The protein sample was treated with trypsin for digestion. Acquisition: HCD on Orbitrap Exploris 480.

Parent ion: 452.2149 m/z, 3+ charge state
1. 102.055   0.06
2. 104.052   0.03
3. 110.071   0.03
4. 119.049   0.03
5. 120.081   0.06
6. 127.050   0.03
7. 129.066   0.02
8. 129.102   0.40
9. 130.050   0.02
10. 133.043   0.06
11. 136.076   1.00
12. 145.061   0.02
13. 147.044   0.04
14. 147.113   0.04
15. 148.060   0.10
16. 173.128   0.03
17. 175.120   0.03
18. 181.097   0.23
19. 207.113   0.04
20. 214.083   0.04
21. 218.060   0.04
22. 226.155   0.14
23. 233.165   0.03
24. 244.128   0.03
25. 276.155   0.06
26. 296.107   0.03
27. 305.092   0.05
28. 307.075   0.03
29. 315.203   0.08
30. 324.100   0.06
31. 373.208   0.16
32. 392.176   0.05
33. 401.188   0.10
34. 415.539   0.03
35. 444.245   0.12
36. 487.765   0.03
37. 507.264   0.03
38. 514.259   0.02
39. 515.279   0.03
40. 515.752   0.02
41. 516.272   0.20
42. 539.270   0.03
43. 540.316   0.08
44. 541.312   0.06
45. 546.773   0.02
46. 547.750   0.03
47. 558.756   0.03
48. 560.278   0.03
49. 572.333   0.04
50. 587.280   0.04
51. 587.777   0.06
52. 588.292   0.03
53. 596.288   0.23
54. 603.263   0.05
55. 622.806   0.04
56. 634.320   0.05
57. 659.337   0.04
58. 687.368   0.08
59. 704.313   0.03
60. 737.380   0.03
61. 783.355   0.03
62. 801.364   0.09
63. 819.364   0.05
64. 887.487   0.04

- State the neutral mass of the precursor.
  Neutral mass = 3 × (m/z − 1.00728) = 1353.623 Da.

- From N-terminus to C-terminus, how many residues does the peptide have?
  Peptide length = 12 residues.

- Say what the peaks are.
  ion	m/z
Y immonium	136.076
y11++	596.288
y10++	516.272
y3+	373.208
PK internal	226.155
y4+	444.245
y1+	148.060
y6+	687.368
E immonium	102.055
C(cam) immonium	133.043
y11-NH3++	587.777
b2+	324.100
y2+	276.155
C[Carbamidomethyl]GS internal	305.092
C[Carbamidomethyl]G internal	218.060
y8+	887.487
y11-H2O++	587.280
a2+	296.107
y10-H2O++	507.264
y9++	487.765
GS-H2O internal	127.050
DK internal	244.128
y1-H2O+	130.050
GS internal	145.061

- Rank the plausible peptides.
  YC[Carbamidomethyl]GSSLDKAPKE
Certainty: 0.99
Could also be: nothing close

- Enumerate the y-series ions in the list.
  y1, y2, y3, y4, y6, y8, y9, y10 and y11.